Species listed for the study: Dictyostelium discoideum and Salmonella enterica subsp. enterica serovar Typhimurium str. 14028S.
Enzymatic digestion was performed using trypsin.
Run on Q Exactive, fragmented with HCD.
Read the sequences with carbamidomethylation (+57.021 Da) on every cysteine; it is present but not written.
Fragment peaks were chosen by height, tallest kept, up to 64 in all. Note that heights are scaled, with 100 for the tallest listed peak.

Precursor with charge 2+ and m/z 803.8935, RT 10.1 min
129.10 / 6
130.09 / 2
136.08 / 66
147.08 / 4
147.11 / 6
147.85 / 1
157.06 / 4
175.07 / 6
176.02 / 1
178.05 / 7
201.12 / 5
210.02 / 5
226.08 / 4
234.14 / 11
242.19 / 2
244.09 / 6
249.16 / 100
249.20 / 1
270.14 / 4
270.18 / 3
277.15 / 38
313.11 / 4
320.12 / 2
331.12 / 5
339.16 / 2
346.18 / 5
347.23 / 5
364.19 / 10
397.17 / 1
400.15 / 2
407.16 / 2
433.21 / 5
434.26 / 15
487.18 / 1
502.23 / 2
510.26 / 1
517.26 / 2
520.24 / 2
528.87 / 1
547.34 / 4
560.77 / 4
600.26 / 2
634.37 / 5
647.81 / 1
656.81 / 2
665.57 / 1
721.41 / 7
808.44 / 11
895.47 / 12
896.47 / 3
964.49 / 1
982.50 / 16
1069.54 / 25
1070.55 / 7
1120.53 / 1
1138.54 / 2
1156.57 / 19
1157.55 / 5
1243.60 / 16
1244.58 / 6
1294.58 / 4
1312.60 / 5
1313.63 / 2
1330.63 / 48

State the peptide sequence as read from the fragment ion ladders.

The neutral mass calculated from the precursor m/z 803.8935 and charge 2+ is 1605.772 Da.

y series, reading in from the C-terminus, initial value water plus a proton (19.018):
y1 147.11: +128.09 = K
y2 234.14: +87.03 = S
y3 347.23: +113.09 = L/I
y4 434.26: +87.03 = S
y5 547.34: +113.08 = L/I
y6 634.37: +87.03 = S
y7 721.41: +87.04 = S
y8 808.44: +87.03 = S
y9 895.47: +87.03 = S
y10 982.50: +87.03 = S
y11 1069.54: +87.04 = S
y12 1156.57: +87.03 = S
y13 1243.60: +87.03 = S
y14 1330.63: +87.03 = S
Last y ion to MH+: 276.15 = a mass that would fit L/I + Y

b-ion ladder, read starting at the N-terminus, from a single proton (1.007):
b2 277.15: +276.14 = a mass that would fit L/I + Y
b3 364.19: +87.04 = S

What the steps support is <gap 276.14>SSSSSSSSSLSLSK; they leave the rest open. Any L could be I.

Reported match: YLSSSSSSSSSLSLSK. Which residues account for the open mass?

Gap 276.14 -> YL (276.147)
The whole peptide comes to 1605.773 Da, against 1605.772 measured.

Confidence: almost certain, 99%
Identified fragments: y1-H2O (129.10), y1-NH3 (130.09), immonium Y (136.08), int(SS-CO) (147.08), y1 (147.11), int(SS-H2O) (157.06), int(SS) (175.07), int(LS) (201.12), y2 (234.14), a2 (249.16), b2 (277.15), b3-H2O (346.18), y3 (347.23), b3 (364.19), b4-H2O (433.21), y4 (434.26), b5-H2O (520.24), y5 (547.34), y6 (634.37), y14-H2O²⁺ (656.81), y7 (721.41), y8 (808.44), y9 (895.47), y10-H2O (964.49), y10 (982.50), y11 (1069.54), y12 (1156.57), y13 (1243.60), y14 (1330.63)